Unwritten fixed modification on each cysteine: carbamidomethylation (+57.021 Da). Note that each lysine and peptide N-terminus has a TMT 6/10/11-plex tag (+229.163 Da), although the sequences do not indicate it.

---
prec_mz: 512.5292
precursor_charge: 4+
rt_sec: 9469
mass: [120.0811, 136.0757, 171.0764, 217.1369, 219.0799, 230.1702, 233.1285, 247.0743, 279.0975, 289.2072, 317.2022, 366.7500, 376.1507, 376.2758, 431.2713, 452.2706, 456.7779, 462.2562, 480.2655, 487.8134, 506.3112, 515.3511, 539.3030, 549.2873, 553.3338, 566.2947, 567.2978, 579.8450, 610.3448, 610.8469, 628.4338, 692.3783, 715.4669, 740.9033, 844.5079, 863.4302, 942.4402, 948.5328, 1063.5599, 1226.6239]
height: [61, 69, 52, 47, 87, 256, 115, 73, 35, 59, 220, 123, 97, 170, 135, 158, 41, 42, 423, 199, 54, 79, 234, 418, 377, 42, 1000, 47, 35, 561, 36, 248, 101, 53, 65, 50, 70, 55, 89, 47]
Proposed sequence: SYSPYDMLESIRK (99%)
Chemical formula: C86[13C]8H149N19[15N]2O27S
Monoisotopic mass: 2046.0862 Da
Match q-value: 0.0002
Measured neutral mass: 2046.088 Da
Fragment matches:
  376.2758 y1
  366.7500 y4^2
  431.2713 y5^2
  487.8134 y6^2
  553.3338 y7^2
  610.8469 y8^2
  692.3783 y9^2
  740.9033 y10^2
  317.2022 b1
  480.2655 b2
  567.2978 b3
  942.4402 b6
  515.3511 y2-NH3
  628.4338 y3-NH3
  715.4669 y4-NH3
  844.5079 y5-NH3
  462.2562 b2-H2O
  549.2873 b3-H2O
  289.2072 a1
  452.2706 a2
  539.3030 a3
  219.0799 int(DM-CO)
  247.0743 int(DM)
  279.0975 int(YD)
  376.1507 int(PYD)
  136.0757 imm. Y
  230.1702 intact tag

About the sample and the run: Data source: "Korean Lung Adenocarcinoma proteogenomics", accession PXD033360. This sample is of Homo sapiens origin. Conditions of this sample: material: lung tissue; clinical group: never-smoker lung adenocarcinoma without EGFR or ALK alteration; extract: tryptic peptides, high-pH reversed-phase fraction, global proteome; fraction: 13. Digest: trypsin. Precursors were fragmented using HCD; instrument: Q Exactive.